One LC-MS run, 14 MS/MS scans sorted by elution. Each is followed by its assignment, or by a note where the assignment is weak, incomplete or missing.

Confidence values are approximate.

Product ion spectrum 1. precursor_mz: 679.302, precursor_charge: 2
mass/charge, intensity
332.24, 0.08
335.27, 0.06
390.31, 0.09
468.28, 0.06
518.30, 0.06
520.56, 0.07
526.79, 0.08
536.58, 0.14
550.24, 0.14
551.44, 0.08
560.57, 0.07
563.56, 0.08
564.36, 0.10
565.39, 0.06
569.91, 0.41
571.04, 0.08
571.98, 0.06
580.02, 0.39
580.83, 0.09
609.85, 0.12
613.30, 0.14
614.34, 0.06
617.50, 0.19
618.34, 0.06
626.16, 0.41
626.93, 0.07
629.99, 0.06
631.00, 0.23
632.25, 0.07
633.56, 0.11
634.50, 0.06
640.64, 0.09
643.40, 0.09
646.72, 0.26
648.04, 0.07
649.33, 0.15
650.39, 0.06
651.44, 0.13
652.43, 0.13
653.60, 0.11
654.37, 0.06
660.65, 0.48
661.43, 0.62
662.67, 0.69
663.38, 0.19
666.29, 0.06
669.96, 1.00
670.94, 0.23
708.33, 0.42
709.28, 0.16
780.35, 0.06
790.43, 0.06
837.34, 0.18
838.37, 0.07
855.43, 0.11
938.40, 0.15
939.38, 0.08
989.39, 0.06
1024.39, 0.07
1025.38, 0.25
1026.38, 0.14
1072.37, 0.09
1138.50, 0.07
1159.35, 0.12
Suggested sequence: SMLSTEGTC[+57.0215]SQR as its M+1 isotope - firm, 99%
Chemical formula: C51H89N17O22S2
Explained intensity: 34%
Ions assigned: 332.24 = b3, 390.31 = y3, 550.24 = y4, 569.91 = y10++, 632.25 = b6-NH3, 649.33 = b6, 650.39 = b6 13C, 669.96 = precursor-H2O++, 708.33 = y6, 709.28 = y6 13C, 837.34 = y7, 838.37 = y7 13C, 938.40 = y8, 939.38 = y8 13C, 1025.38 = y9, 1026.38 = y9 13C, 1138.50 = y10

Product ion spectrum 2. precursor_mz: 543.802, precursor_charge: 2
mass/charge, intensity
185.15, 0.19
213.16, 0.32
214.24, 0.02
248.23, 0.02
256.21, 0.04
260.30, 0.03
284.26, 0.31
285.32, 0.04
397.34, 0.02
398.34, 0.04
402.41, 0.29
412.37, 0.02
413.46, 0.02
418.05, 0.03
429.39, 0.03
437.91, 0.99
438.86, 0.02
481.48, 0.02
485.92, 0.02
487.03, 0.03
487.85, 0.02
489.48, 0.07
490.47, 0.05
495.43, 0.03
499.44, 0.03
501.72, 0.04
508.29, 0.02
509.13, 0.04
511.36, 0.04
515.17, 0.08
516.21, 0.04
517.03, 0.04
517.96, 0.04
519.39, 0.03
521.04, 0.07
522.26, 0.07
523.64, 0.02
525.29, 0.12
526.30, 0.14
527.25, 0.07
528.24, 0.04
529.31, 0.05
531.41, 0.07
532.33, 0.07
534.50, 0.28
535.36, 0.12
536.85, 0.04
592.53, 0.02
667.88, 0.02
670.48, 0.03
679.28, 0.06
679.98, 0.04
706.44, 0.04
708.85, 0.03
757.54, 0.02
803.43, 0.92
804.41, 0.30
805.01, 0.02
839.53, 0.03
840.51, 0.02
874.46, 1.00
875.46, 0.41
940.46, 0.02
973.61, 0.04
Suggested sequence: IVAPNAC[+71.0371]VTK - fair, 70%
Ions assigned: 185.15 = a2, 213.16 = b2, 248.23 = y2, 256.21 = a3, 284.26 = b3, 402.41 = y7++, 437.91 = y8++, 495.43 = b5, 706.44 = y6, 803.43 = y7, 804.41 = y7 13C, 839.53 = b8, 874.46 = y8, 875.46 = y8 13C, 940.46 = b9, 973.61 = y9

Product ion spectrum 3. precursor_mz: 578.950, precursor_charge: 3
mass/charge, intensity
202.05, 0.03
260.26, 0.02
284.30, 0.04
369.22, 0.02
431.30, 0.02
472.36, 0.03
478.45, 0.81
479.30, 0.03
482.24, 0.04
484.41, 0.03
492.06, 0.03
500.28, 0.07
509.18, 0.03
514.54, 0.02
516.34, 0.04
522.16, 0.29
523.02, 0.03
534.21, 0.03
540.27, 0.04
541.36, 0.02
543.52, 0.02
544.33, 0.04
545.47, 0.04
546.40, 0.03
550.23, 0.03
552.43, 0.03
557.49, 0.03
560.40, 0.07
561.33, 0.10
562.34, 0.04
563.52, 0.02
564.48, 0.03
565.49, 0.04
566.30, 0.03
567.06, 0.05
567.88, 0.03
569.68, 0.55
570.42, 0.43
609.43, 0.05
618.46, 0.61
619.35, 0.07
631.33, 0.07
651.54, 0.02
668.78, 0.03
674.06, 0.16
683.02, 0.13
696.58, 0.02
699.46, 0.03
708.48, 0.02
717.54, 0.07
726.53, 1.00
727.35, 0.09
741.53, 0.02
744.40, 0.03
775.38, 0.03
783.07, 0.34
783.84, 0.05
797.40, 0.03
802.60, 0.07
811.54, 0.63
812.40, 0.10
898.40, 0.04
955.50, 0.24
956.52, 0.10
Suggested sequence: IGISEPSYHTETVC[+71.0371]K - tentative, 55%
Ions assigned: 284.30 = b3, 482.24 = b5-H2O, 500.28 = b5, 522.16 = y13+++, 569.68 = y9++, 618.46 = y10++, 674.06 = y11-H2O++, 683.02 = y11++, 726.53 = y12++, 783.07 = y13++, 811.54 = y14++

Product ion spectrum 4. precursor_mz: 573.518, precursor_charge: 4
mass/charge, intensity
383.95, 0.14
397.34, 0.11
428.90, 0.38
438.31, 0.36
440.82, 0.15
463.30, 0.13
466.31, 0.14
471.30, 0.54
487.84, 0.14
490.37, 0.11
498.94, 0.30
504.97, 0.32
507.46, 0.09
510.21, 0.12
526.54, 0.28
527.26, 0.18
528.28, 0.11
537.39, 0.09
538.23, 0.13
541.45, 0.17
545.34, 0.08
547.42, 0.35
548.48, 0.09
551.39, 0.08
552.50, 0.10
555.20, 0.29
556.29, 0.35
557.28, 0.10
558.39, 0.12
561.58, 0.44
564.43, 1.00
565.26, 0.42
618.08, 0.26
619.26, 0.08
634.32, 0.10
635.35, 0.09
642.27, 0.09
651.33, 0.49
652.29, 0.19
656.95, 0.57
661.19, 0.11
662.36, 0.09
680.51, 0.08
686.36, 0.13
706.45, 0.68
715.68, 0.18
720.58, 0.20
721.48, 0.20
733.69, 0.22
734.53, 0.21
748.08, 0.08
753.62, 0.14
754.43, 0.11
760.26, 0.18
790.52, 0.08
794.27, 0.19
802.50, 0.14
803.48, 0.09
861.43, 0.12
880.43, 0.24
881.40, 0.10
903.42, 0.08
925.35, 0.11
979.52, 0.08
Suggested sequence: RN[+0.9840]GHNENDNPYVTQPIMYK - fair, 65%; else RNGHNEN[+0.9840]DNPYVTQPIMYK - speculative, 10%; else RNGHN[+0.9840]ENDNPYVTQPIMYK - speculative, 5%; else RNGHNENDN[+0.9840]PYVTQPIMYK - speculative, 5%
Ions assigned for the first candidate: 466.31 = b4, 471.30 = b12+++, 504.97 = b13+++, 651.33 = y5, 652.29 = y5 13C, 656.95 = b11++, 706.45 = b12++, 748.08 = b13-H2O++, 880.43 = y7, 881.40 = y7 13C, 979.52 = y8

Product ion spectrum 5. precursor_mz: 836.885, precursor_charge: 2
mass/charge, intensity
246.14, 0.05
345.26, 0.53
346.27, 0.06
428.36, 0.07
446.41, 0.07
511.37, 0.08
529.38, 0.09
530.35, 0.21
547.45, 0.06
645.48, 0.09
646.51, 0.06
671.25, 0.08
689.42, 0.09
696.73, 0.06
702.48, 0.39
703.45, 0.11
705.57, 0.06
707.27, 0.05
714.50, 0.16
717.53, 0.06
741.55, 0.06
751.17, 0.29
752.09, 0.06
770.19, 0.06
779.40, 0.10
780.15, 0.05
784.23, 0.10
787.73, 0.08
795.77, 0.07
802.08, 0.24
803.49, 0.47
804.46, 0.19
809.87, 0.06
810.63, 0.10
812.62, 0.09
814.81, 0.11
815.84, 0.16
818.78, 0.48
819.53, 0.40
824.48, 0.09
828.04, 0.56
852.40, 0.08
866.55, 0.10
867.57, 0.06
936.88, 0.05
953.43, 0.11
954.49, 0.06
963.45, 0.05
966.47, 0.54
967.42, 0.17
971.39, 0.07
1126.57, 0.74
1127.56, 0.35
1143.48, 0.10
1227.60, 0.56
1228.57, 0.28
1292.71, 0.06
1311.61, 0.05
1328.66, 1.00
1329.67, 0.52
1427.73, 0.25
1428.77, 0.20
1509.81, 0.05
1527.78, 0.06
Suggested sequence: C[+71.0371]AVTTC[+57.0215]YTGDNGVLK - fair, 75%
Ions assigned: 246.14 = b2, 345.26 = b3, 428.36 = b4-H2O, 446.41 = b4, 529.38 = b5-H2O, 530.35 = y5, 547.45 = b5, 645.48 = y6, 689.42 = b6-H2O, 702.48 = y7, 703.45 = y7 13C, 705.57 = y13-H2O++, 707.27 = b6, 714.50 = y13++, 803.49 = y8, 804.46 = y8 13C, 828.04 = precursor-H2O++, 852.40 = b7-H2O, 953.43 = b8-H2O, 954.49 = b8-H2O 13C, 966.47 = y9, 967.42 = y9 13C, 971.39 = b8, 1126.57 = y10, 1127.56 = y10 13C, 1143.48 = b10, 1227.60 = y11, 1228.57 = y11 13C, 1311.61 = y12-NH3, 1328.66 = y12, 1329.67 = y12 13C, 1427.73 = y13, 1428.77 = y13 13C, 1509.81 = b14-NH3

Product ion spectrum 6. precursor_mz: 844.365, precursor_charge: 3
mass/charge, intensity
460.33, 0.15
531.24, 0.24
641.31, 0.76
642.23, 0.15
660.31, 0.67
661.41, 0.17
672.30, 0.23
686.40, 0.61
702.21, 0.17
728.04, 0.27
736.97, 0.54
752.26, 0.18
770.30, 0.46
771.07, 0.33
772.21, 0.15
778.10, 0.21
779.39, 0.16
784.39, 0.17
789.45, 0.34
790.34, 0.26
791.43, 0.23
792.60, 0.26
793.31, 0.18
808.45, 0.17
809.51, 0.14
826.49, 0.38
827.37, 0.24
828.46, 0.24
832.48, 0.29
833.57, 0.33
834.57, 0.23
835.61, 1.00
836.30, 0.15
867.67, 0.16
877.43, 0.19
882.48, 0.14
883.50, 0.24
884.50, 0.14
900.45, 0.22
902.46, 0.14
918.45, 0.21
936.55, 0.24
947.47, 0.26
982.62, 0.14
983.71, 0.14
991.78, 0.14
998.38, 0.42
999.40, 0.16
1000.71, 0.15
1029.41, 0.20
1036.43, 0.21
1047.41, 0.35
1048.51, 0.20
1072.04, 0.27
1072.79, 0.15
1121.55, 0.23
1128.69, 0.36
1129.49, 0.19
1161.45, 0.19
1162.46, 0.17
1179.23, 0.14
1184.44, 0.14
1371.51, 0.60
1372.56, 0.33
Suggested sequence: not identified

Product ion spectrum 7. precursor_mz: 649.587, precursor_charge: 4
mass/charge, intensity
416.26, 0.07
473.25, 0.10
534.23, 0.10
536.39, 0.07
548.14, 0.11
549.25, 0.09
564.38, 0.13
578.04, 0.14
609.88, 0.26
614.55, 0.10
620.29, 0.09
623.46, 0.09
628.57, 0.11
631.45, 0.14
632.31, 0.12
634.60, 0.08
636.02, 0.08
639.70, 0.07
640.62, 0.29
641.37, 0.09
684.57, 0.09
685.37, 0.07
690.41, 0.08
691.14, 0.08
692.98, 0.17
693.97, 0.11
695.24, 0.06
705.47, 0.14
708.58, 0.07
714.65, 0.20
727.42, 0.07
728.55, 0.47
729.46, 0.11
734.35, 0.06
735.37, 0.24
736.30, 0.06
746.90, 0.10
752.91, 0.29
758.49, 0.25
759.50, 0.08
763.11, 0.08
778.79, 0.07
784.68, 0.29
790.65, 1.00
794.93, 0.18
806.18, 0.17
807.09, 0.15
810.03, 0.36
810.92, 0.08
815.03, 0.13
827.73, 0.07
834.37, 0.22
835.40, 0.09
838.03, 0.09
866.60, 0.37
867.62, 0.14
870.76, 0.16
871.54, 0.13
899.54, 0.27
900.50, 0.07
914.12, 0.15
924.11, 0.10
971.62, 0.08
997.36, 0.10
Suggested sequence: LLLDAGADPTLENVN[+0.9840]GHKPIDYTK - fair, 70%; else LLLDAGADPTLEN[+0.9840]VNGHKPIDYTK - speculative, 25%
Ions assigned for the first candidate: 758.49 = y13++, 790.65 = y22+++, 815.03 = y14++, 866.60 = b17++ or b9, 914.12 = y16++, 971.62 = y17++

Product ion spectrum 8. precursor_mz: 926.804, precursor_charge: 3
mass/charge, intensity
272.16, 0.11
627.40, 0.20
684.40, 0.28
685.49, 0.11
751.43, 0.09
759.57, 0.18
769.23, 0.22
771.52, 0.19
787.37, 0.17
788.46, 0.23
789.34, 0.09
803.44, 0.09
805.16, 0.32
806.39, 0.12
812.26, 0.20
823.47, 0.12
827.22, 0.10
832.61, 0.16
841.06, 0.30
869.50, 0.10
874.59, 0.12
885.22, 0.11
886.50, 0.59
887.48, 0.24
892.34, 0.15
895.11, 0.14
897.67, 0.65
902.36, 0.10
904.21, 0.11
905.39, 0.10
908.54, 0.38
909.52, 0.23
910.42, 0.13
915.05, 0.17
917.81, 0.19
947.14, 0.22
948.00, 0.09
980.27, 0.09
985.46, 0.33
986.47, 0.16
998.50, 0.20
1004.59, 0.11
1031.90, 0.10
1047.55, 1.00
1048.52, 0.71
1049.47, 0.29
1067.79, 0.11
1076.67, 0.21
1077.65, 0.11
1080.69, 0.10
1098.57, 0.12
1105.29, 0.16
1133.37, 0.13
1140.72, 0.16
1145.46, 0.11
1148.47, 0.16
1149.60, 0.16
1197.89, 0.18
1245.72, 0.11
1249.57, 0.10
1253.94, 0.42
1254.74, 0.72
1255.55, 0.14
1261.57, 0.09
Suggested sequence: AQEIAQQNHLPC[+71.0371]IYLVDSGGANLPR - fair, 70%
Ions assigned: 272.16 = y2, 627.40 = y6, 684.40 = y7, 685.49 = y7 13C, 751.43 = b7-H2O, 759.57 = b13++, 769.23 = b7, 771.52 = y8, 823.47 = y15++, 841.06 = b14++, 869.50 = y9-NH3, 886.50 = y9, 887.48 = y9 13C, 897.67 = b15++, 947.14 = b16++, 985.46 = y10, 986.47 = y10 13C, 1004.59 = b17++, 1067.79 = b19-H2O++, 1076.67 = b19++, 1080.69 = y11-H2O, 1098.57 = y11, 1105.29 = b20++, 1140.72 = b21++, 1197.89 = b22++, 1253.94 = b23++, 1261.57 = y12

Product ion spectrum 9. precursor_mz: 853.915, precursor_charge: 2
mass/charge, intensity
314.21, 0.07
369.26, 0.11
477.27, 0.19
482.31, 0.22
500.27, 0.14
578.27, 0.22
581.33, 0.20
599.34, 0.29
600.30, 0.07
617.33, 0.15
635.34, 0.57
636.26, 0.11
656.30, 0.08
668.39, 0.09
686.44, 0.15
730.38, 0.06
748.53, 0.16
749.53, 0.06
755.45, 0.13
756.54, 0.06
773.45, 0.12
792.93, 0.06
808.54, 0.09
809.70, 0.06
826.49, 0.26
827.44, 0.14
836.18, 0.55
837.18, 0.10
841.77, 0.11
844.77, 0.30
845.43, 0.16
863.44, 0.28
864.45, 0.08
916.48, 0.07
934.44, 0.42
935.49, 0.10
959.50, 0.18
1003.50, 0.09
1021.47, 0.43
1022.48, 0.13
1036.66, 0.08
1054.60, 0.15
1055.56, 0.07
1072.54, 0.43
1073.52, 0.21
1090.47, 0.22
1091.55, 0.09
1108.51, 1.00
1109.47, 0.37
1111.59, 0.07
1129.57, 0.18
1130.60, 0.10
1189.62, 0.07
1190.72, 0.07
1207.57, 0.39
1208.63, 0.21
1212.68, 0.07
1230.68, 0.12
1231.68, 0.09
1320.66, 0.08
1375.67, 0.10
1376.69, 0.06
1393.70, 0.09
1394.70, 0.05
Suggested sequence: SLDALVSSADLGTYGTH - firm, 99%
Chemical formula: C73H115N19O28
Explained intensity: 85%
Peptide ends: one end was not made by the enzyme
Ions assigned: 314.21 = y3, 369.26 = b4-H2O, 477.27 = y4, 482.31 = b5-H2O, 500.27 = b5, 578.27 = y5, 581.33 = b6-H2O, 599.34 = b6, 600.30 = b6 13C, 617.33 = y6-H2O, 635.34 = y6, 636.26 = y6 13C, 668.39 = b7-H2O, 686.44 = b7, 730.38 = y7-H2O, 755.45 = b8-H2O, 756.54 = b8-H2O 13C, 773.45 = b8, 826.49 = b9-H2O, 827.44 = b9-H2O 13C, 844.77 = precursor-H2O++, 863.44 = y8, 864.45 = y8 13C, 916.48 = y9-H2O, 934.44 = y9, 935.49 = y9 13C, 959.50 = b10, 1003.50 = y10-H2O, 1021.47 = y10, 1022.48 = y10 13C, 1054.60 = b11-H2O, 1072.54 = b11, 1073.52 = b11 13C, 1090.47 = y11-H2O, 1091.55 = y11-H2O 13C, 1108.51 = y11, 1109.47 = y11 13C, 1111.59 = b12-H2O, 1129.57 = b12, 1130.60 = b12 13C, 1189.62 = y12-H2O, 1207.57 = y12, 1208.63 = y12 13C, 1212.68 = b13-H2O, 1230.68 = b13, 1231.68 = b13 13C, 1320.66 = y13, 1375.67 = b14-H2O, 1393.70 = b14, 1394.70 = b14 13C

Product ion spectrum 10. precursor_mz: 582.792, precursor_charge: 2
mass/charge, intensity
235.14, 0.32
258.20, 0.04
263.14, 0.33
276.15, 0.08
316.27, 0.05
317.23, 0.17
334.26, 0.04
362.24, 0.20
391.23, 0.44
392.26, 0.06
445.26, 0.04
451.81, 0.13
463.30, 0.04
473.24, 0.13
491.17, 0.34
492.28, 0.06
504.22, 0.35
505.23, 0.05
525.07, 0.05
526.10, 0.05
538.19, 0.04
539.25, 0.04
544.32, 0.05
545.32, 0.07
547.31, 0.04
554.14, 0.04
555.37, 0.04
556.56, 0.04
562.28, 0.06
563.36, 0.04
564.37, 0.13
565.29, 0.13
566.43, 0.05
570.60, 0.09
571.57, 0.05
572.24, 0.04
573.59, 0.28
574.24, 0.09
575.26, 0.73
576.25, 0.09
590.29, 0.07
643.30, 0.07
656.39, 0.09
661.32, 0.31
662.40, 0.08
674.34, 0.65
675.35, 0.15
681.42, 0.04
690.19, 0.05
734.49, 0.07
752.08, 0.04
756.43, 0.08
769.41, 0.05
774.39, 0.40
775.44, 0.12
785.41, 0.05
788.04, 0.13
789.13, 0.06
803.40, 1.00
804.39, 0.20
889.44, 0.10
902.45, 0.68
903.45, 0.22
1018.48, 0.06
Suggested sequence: N[+0.9840]FVEVALDEK - firm, 99%
Chemical formula: C52H81N11O19
Explained intensity: 82%
Ions assigned: 235.14 = a2, 258.20 = y2-H2O, 263.14 = b2, 276.15 = y2, 334.26 = a3, 362.24 = b3, 391.23 = y3, 392.26 = y3 13C, 451.81 = y8++, 463.30 = a4, 473.24 = b4-H2O, 491.17 = b4, 492.28 = b4 13C, 504.22 = y4, 505.23 = y4 13C, 562.28 = a5, 572.24 = b5-H2O, 573.59 = precursor-H2O++, 575.26 = y5, 576.25 = y5 13C, 590.29 = b5, 643.30 = b6-H2O, 656.39 = y6-H2O, 661.32 = b6, 662.40 = b6 13C, 674.34 = y6, 675.35 = y6 13C, 756.43 = b7-H2O, 774.39 = b7, 775.44 = b7 13C, 785.41 = y7-H2O, 803.40 = y7, 804.39 = y7 13C, 889.44 = b8, 902.45 = y8, 903.45 = y8 13C, 1018.48 = b9

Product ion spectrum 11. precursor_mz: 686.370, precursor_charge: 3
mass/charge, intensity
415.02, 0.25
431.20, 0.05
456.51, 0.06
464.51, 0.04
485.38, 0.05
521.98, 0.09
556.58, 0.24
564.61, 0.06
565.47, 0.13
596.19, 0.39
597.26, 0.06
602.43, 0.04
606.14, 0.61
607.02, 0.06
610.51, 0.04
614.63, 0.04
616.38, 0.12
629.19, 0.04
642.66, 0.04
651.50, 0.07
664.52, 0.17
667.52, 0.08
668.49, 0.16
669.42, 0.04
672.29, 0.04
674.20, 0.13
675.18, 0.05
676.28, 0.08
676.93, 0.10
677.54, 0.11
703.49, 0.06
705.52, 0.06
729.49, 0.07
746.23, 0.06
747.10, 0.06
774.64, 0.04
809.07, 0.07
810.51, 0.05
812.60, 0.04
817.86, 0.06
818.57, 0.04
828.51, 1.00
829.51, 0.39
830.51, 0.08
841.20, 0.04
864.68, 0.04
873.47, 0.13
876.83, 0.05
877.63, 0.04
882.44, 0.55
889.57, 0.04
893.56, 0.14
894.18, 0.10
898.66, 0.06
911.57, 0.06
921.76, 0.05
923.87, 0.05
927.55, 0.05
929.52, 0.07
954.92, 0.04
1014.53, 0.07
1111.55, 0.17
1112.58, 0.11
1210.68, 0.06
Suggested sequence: SGGDSLVLTVISVPEQVAER as its M+1 isotope - good, 90%
Chemical formula: C88H150N24O32
Explained intensity: 46%
Ions assigned: 415.02 = y7++, 521.98 = b11++, 556.58 = b12-H2O++, 564.61 = y10++, 565.47 = b12++, 602.43 = y5, 606.14 = b13-H2O++, 616.38 = b7, 664.52 = y12++, 729.49 = b8, 810.51 = y7-H2O, 828.51 = y7, 829.51 = y7 13C, 927.55 = y8, 929.52 = b10, 1014.53 = y9

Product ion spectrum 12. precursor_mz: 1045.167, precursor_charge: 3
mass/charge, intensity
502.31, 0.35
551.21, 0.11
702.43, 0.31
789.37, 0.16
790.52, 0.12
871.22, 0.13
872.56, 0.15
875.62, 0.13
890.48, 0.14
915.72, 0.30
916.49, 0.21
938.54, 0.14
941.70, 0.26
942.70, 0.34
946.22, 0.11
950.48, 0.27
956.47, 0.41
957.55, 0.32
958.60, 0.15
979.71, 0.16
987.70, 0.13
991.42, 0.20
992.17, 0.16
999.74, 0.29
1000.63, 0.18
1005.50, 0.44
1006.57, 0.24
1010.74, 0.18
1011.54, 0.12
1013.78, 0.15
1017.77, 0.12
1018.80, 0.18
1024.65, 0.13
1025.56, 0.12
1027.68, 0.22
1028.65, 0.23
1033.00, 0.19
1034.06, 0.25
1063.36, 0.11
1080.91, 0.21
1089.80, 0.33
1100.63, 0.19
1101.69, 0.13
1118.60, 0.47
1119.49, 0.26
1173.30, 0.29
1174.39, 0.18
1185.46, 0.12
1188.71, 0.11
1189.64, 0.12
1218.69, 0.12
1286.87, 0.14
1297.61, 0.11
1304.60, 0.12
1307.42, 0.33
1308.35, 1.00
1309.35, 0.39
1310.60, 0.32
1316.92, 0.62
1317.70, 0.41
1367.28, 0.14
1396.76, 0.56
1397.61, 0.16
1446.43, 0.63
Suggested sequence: SGFPIPEDIPFEDLSNASVIDTSNAN[+0.9840]GTPK - fair, 75%; else SGFPIPEDIPFEDLSNASVIDTSN[+0.9840]ANGTPK - speculative, 10%
Ions assigned for the first candidate: 502.31 = b5, 702.43 = y7, 789.37 = y8, 890.48 = y9, 915.72 = b17++, 938.54 = b9-H2O, 956.47 = b9, 999.74 = b19-H2O++, 1005.50 = y10, 1006.57 = y10 13C, 1089.80 = y21++, 1118.60 = y11, 1119.49 = y11 13C, 1173.30 = b22++, 1304.60 = y13, 1316.92 = y25++

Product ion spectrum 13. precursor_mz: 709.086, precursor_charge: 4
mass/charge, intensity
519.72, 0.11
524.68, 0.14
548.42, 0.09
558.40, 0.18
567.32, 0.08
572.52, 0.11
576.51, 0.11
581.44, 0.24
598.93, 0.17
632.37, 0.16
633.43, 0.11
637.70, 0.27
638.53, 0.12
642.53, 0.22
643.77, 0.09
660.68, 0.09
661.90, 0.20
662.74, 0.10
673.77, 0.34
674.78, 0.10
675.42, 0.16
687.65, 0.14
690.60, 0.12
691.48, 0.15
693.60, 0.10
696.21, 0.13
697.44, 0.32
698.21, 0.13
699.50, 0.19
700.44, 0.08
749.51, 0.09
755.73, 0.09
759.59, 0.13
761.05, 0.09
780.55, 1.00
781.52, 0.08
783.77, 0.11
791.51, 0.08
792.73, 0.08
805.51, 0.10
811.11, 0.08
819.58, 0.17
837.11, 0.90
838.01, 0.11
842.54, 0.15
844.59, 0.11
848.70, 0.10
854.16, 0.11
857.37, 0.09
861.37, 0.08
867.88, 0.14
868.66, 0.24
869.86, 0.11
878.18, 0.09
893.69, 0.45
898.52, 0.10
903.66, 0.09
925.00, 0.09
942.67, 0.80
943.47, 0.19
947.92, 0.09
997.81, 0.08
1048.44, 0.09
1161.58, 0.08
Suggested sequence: KIDN[+0.9840]DFANELIEFSTGYEHGEYIK - fair, 70%; else KIDNDFAN[+0.9840]ELIEFSTGYEHGEYIK - speculative, 15%
Ions assigned for the first candidate: 581.44 = b10++, 780.55 = y13++, 805.51 = b7, 819.58 = b14++, 837.11 = y14++, 893.69 = y15++, 898.52 = b16++, 1048.44 = b9, 1161.58 = b10

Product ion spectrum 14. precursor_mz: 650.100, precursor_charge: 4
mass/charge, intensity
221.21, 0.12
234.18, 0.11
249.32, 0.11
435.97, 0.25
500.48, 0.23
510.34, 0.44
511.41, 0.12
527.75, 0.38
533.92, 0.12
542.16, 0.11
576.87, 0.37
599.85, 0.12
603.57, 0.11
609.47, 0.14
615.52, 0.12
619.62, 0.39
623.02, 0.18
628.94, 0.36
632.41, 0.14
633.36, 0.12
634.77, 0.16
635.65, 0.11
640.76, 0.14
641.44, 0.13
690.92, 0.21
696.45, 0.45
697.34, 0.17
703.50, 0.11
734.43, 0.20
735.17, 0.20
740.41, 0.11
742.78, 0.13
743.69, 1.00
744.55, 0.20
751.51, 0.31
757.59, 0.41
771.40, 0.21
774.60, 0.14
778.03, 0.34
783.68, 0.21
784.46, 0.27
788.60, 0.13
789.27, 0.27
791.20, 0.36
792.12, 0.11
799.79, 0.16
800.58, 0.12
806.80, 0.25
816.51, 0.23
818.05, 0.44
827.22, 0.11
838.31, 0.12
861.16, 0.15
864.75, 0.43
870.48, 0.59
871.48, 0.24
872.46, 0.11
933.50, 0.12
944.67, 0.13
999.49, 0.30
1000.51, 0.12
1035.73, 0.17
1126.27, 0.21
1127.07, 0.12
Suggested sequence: TFILEVLKPVEDTLEC[+71.0371]SVYLSK - good, 90%
Chemical formula: C119H193N25O37S
Explained intensity: 43%
Ions assigned: 221.21 = a2, 234.18 = y2, 435.97 = y7++, 500.48 = y8++, 510.34 = y4, 511.41 = y4 13C, 609.47 = y5, 696.45 = y6, 697.34 = y6 13C, 703.50 = b6, 734.43 = b13-H2O++, 743.69 = b13++, 791.20 = b14-H2O++, 816.51 = b7, 864.75 = b15++, 870.48 = y7, 871.48 = y7 13C, 944.67 = b8, 999.49 = y8, 1000.51 = y8 13C, 1035.73 = b18-H2O++, 1126.27 = b19++

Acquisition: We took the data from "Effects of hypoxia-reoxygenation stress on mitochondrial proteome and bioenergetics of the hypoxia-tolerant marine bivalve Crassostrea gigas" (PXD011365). Origin (species): Magallana gigas. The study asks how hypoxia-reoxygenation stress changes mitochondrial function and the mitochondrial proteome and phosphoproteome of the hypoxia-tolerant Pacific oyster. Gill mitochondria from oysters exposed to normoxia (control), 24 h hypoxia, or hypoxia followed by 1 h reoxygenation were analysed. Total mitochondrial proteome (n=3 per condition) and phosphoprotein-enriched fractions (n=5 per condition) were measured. Sample details: material: gill mitochondria; extract: phosphoprotein-enriched mitochondrial proteins. The digest was prepared with trypsin. How were the ions fragmented? By CID. Fragment tolerance: 0.5 m/z.